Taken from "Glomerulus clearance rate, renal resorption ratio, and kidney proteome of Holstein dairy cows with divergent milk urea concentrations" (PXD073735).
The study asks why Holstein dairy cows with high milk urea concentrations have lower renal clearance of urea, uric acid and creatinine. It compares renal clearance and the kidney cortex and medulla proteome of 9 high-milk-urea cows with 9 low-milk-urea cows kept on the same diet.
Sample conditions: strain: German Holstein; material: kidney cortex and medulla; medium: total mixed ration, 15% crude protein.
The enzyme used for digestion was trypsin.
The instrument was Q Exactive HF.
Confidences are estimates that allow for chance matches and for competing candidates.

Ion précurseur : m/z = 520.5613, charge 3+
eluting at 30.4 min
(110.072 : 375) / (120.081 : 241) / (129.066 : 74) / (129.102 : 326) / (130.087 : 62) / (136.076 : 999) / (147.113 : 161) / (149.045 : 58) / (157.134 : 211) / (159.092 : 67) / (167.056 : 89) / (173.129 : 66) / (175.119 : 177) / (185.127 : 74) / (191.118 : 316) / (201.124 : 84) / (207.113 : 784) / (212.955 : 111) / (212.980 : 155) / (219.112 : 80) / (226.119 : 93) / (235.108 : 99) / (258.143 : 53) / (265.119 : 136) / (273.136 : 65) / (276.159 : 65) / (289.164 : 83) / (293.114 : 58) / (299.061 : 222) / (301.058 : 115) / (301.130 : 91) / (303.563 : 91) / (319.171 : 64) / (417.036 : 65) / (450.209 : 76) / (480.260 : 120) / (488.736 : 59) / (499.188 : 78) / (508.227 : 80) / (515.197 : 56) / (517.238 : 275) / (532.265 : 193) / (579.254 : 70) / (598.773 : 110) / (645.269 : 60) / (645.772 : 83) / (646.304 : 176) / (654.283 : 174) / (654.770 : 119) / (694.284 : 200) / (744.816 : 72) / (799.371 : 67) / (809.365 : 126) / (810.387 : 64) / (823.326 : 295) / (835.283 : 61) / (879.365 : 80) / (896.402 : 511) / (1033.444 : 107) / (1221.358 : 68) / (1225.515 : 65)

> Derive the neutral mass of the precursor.
The neutral mass is 1558.662 Da, from (m/z − 1.00728) × 3.

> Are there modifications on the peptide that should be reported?
No, none to report.

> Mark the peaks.
y_1 (175.119) | y_2 (289.164) | y_4 (532.265) | y_5 (646.304) | y_6 (809.365) | y_7 (896.402) | y_8 (1033.444) | y_8 2+ (517.238) | y_9 2+ (598.773) | y_11 2+ (744.816) | b_2 (235.108) | y_7-NH3 (879.365) | y_8-H2O 2+ (508.227) | y_10-H2O 2+ (654.283) | y_10-NH3 2+ (654.770) | a_2 (207.113) | YE-CO internal (265.119) | YH-CO internal (273.136) | YE internal (293.114) | YH internal (301.130) | immonium H (110.072) | immonium Y (136.076) | immonium W (159.092)

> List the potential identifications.
AYEYHSYNGWNR
Assignment confidence: secure, 99%
Runners-up: -
Another precursor seems to contribute: AFEDEMSGR, charge 2, m/z 521.22; its peaks: b_2 (219.112) | y_3 (319.171) | y_4 (450.209) | y_5 (579.254) | y_6 (694.284) | y_7 (823.326)